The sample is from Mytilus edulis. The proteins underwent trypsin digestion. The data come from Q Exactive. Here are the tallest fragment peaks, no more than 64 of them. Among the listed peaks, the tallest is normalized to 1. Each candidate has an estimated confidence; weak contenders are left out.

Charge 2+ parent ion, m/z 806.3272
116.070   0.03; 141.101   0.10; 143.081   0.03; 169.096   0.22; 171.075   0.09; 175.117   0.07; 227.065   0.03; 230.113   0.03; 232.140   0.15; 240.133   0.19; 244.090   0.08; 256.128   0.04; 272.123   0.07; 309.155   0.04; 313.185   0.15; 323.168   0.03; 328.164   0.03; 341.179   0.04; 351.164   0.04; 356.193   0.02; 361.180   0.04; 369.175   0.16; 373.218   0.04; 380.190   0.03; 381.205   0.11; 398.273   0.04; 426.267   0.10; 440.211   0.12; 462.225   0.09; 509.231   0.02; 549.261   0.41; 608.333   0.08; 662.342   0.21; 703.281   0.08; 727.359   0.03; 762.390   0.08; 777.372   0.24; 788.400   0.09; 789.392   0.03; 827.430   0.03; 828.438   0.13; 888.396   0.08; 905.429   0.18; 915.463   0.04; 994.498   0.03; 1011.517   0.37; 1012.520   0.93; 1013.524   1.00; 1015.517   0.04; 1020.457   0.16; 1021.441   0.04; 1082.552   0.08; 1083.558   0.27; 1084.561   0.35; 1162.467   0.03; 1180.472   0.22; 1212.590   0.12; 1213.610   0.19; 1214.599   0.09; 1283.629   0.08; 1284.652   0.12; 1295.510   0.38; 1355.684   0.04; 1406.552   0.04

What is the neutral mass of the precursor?
1610.640 Da, from (m/z − 1.00728) × 2.

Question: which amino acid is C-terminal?
The residue is arginine (R).

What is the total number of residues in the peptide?
Number of residues: 14.

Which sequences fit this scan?
STQDC[+57.0215]DQDISTEGR (0.99)

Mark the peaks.
b2-H2O	171.075
y1	175.117
y2	232.140
y3	361.180
y7-H2O²⁺	380.190
y4	462.225
y5	549.261
y6	662.342
y12-H2O²⁺	703.281
y7	777.372
y8-NH3	888.396
y8	905.429
y9	1020.457
y10-H2O	1162.467
y10	1180.472
y11	1295.510
y12-NH3	1406.552

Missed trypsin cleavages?
Missed cleavages: none.

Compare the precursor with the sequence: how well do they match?
Since the calculated m/z is 806.3312, the error works out to -5.0 ppm.